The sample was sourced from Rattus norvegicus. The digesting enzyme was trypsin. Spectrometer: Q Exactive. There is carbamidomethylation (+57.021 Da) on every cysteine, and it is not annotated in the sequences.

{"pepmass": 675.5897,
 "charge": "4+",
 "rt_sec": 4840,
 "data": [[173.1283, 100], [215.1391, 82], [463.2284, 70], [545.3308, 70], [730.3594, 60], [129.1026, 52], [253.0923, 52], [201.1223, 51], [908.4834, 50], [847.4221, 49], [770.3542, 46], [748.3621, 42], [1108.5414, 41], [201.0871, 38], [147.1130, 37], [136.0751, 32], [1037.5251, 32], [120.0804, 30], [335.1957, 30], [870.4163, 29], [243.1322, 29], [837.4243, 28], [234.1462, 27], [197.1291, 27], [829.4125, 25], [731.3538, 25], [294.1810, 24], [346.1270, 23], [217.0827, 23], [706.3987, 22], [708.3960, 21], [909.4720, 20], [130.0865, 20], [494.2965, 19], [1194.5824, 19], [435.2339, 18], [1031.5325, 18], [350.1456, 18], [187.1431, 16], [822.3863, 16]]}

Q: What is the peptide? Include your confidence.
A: DHPIPSTVISISEEYDDKQPLTSK, 99%

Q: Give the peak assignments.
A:
147.1130  y1
234.1462  y2
335.1957  y3
545.3308  y5
1031.5325  y9
1194.5824  y10
770.3542  y13++
870.4163  y15++
253.0923  b2
350.1456  b3
463.2284  b4
748.3621  b7
847.4221  b8
129.1026  y1-H2O
130.0865  y1-NH3
730.3594  b7-H2O
829.4125  b8-H2O
435.2339  a4
173.1283  internal TV-CO
187.1431  internal LT-CO
197.1291  internal LT-H2O
201.1223  internal TV
215.1391  internal LT
217.0827  internal SE
136.0751  Y immonium